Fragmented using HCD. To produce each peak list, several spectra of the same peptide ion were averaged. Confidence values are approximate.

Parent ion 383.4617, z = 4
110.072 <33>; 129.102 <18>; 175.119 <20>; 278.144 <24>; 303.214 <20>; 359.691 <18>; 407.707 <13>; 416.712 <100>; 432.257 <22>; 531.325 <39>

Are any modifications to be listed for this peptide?
Negative.

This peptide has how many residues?
The peptide is 13 residues long.

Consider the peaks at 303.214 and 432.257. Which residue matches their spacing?
The distance between the peaks is 129.043, which fits the residue mass of glutamate (E), 129.043.

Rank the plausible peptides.
HSTRVHNPAVEKR
Certainty: 99%
Other possibilities: n/a

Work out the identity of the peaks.
110.072: Imm-H, 175.119: y1, 278.144: b7(3+), 303.214: y2, 359.691: b6(2+), 407.707: b7-H2O(2+), 416.712: b7(2+), 432.257: y3, 531.325: y4

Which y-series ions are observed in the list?
y1, y2, y3 and y4.